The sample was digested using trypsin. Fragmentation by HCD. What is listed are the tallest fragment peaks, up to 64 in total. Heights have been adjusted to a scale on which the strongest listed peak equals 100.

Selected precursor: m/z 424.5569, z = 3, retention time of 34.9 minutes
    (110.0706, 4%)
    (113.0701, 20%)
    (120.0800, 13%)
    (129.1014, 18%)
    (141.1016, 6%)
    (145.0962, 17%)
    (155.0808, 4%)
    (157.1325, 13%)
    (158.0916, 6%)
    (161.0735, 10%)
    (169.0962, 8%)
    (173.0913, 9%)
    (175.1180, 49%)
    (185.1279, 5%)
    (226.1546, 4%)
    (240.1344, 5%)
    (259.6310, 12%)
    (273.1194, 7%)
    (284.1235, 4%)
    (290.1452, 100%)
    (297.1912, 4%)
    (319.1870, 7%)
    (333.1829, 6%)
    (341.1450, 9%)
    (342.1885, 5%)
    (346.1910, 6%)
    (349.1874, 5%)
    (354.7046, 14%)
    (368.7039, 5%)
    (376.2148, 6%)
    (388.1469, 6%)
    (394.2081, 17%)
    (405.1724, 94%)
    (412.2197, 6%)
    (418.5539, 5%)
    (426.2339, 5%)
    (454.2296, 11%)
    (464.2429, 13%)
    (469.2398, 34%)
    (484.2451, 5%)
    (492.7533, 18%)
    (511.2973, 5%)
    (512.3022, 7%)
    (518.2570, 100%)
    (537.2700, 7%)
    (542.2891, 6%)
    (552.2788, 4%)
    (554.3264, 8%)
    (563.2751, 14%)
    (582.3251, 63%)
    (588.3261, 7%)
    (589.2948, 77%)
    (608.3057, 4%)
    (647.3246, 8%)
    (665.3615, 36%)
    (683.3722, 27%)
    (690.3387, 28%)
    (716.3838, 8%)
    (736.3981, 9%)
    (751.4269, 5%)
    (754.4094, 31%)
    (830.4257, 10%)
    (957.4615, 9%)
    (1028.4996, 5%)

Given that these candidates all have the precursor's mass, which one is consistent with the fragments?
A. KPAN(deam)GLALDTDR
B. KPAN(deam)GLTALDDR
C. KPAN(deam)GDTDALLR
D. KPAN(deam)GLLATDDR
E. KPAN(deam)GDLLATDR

Choice B (KPAN(deam)GLTALDDR).

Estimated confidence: high, 98%
Fragment matches: 141.1016 internal-PA-CO, 145.0962 internal-TA-CO, 155.0808 internal-TA-H2O, 157.1325 internal-AL-CO, 158.0916 y1-NH3, 169.0962 internal-PA, 173.0913 internal-TA, 175.1180 y1, 185.1279 internal-AL, 226.1546 b2, 259.6310 y4(2+), 273.1194 y2-NH3, 284.1235 internal-PAN(deam), 290.1452 y2, 297.1912 b3, 333.1829 b7-H2O(2+), 341.1450 internal-PAN(deam)G, 342.1885 b7(2+), 368.7039 b8-H2O(2+), 388.1469 y3-NH3, 394.2081 b4-H2O, 405.1724 y3, 412.2197 b4, 418.5539 precursor-H2O(3+), 454.2296 internal-PAN(deam)GL, 469.2398 b5, 518.2570 y4, 554.3264 a6, 563.2751 y11-H2O(2+), 582.3251 b6, 589.2948 y5, 665.3615 b7-H2O, 683.3722 b7, 690.3387 y6, 736.3981 b8-H2O, 754.4094 b8, 957.4615 y9-H2O, 1028.4996 y10-H2O